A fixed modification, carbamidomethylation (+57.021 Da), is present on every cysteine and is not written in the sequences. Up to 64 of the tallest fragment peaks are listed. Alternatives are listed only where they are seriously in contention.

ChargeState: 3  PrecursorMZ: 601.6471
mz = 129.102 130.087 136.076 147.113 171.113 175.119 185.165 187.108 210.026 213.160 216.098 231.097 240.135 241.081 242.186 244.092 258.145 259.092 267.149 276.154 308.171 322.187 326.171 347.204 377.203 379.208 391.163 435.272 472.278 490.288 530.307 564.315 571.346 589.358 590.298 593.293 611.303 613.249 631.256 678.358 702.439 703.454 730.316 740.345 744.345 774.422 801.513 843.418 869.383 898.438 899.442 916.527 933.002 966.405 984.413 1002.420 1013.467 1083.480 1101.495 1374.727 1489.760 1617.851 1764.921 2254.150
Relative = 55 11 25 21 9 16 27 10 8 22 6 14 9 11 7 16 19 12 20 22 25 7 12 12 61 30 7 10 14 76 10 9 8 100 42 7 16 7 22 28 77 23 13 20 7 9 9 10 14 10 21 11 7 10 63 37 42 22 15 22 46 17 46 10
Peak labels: y(1) +K (147.113), y(2) +E (276.154), y(3) +T (377.203), y(4) +L (490.288), y(5) +V (589.358), y(6) +L (702.439), y(7) +V (801.513), y(8) +D (916.527), b(2) +EE (259.092), b(8) (1002.420), b(9) +V (1101.495), y(1)-H2O (129.102), y(1)-NH3 (130.087), y(2)-H2O (258.145), y(4)-H2O (472.278), y(5)-H2O (571.346), b(2)-H2O (241.081), b(5)-H2O (611.303), b(6)-H2O (740.345), b(7)-H2O (869.383), b(8)-H2O (984.413), b(9)-H2O (1083.480), a(2) (231.097), int(VL-CO) (185.165), int(VL) (213.160), int(IK) (242.186)
ID: EEIKEEEDVLVLTEK [99%]
Mods: none; Precursor error: -0.1 ppm; Matched intensity: 54%; Bonds covered: 9 of 14; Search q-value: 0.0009; Protein match: Protein disulfide-isomerase (NEMVEDRAFT_v1g118540, A7SHH5); Position in protein: 18-32; Specificity: one end was not made by the enzyme; Stretches of unproven order: I3-E7

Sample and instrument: Sample species: Nematostella vectensis. Peptides were generated by digestion with trypsin. Analysis was carried out on Q Exactive. Peaks come from MaxQuant's processed lists, in which most multiply charged fragments are given as 1+.